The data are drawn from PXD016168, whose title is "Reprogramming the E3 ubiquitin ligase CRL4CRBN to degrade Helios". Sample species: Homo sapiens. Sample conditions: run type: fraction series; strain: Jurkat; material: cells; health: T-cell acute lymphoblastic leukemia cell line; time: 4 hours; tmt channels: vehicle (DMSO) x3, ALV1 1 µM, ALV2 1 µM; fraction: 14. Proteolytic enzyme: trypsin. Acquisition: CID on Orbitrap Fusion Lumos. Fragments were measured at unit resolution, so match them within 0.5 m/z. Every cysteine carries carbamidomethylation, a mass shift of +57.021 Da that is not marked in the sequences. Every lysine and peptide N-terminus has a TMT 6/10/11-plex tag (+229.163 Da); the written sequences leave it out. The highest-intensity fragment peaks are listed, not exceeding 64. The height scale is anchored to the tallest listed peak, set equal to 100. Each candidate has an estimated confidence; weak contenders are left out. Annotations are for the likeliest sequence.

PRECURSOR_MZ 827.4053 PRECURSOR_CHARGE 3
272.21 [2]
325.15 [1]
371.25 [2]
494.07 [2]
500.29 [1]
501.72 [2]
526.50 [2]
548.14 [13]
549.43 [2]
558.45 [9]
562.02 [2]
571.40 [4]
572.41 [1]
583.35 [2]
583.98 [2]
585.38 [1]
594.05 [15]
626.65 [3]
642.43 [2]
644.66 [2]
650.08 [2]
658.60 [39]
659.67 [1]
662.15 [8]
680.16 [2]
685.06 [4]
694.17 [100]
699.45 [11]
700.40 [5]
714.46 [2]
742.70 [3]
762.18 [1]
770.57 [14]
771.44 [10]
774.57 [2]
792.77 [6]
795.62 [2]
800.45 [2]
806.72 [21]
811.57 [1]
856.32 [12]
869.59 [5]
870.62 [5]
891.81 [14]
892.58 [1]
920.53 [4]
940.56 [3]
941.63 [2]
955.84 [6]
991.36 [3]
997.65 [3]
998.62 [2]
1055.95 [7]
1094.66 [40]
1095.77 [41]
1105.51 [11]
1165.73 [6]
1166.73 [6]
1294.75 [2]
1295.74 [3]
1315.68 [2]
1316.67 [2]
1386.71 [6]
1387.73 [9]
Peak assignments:
| m/z | ion |
|---|---|
| 571.40 | y_5 |
| 642.43 | y_6 +A |
| 699.45 | y_7 +G |
| 770.57 | y_8 +A |
| 869.59 | y_9 +V |
| 940.56 | y_10 +A |
| 997.65 | y_11 +G |
| 1094.66 | y_12 +P |
| 548.14 | y_12²⁺ |
| 1165.73 | y_13 +A |
| 1294.75 | y_14 +E |
| 714.46 | b_4 |
| 558.45 | b_8²⁺ |
| 594.05 | b_9²⁺ +A |
| 1315.68 | b_10 +E |
| 658.60 | b_10²⁺ |
| 1386.71 | b_11 +A |
| 694.17 | b_11²⁺ |
| 742.70 | b_12²⁺ +P |
| 806.72 | b_14²⁺ +GA |
| 856.32 | b_15²⁺ +V |
| 891.81 | b_16²⁺ +A |
| 1105.51 | b_21²⁺ |
| 685.06 | b_11-H2O²⁺ |
| 572.41 | y_5 13C |
| 700.40 | y_7 13C |
| 998.62 | y_11 13C |
| 1166.73 | y_13 13C |
Interpretation: EM[Oxidation]AHGSQEAEAPGAVAGAAEVPR
Confidence in the match: confident, 99%
Calculated monoisotopic mass: 2479.1964 Da
Precursor mass error: -1.0 ppm
Share of listed intensity explained: 71%
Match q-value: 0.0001